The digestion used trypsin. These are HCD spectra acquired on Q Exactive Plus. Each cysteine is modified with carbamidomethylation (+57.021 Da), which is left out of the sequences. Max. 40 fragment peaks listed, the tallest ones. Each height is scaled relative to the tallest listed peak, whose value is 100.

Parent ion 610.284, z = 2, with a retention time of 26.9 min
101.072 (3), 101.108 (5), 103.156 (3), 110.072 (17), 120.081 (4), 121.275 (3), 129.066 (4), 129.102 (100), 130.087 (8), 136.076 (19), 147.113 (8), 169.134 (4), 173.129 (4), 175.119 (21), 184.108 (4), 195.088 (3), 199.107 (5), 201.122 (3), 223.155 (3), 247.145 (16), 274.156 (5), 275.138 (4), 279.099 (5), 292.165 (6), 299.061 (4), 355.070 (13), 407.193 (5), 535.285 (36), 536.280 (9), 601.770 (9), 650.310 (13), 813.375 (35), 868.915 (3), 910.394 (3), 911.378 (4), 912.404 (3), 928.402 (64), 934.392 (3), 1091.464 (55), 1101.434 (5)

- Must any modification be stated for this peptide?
  Nope.

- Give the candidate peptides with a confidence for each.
  KYDYDSSSVR
Confidence in the match: firm

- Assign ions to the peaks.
  a1 101.108, imm(Y) 136.076, y1 175.119, b2-H2O 274.156, b2-NH3 275.138, YD internal 279.099, b2 292.165, b3 407.193, y5 535.285, precursor-NH3++ 601.770, y6 650.310, y7 813.375, y8-H2O 910.394, y8-NH3 911.378, y8 928.402, y9 1091.464

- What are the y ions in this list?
  y1, y5, y6, y7, y8 and y9.

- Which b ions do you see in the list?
  b2 and b3.

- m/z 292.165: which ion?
  m/z 292.165 is assigned as b2, that is, the first 2 residues (KY), charge 1+.

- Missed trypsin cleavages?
  Number missed: 1, directly after K1.